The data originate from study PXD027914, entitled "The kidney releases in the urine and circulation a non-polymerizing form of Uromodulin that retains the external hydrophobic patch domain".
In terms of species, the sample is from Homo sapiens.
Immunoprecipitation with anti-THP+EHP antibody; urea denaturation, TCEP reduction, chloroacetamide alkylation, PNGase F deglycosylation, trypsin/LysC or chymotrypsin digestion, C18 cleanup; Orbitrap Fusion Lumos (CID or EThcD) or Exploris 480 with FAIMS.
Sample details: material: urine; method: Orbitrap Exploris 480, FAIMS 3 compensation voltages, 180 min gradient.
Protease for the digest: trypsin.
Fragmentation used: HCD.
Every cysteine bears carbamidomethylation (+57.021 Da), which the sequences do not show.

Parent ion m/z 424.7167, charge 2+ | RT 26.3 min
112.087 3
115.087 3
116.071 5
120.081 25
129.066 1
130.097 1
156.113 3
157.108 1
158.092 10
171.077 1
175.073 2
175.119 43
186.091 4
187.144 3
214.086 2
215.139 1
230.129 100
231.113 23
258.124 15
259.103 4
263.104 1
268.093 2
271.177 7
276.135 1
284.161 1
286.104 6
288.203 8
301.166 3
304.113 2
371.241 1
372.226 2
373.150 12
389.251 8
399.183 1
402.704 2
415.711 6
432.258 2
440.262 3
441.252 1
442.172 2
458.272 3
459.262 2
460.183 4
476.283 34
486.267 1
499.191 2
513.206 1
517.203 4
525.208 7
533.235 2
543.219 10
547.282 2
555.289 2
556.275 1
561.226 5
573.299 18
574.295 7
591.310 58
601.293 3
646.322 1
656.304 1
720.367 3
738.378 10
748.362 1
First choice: AWESSLR (toss-up, 55%); none of these (toss-up, 45%)
Precursor neutral mass: 847.419 Da
Explained peaks: 112.087 immonium R-NH3 | 157.108 y(1)-H2O | 158.092 y(1)-NH3 | 175.073 internal-SS | 175.119 y(1) | 230.129 a(2) | 258.124 b(2) | 271.177 y(2)-NH3 | 286.104 internal-ESS-H2O | 288.203 y(2) | 304.113 internal-ESS | 415.711 parent-H2O++ | 533.235 a(5) | 543.219 b(5)-H2O | 561.226 b(5) | 573.299 y(5)-H2O | 591.310 y(5) | 656.304 b(6)-H2O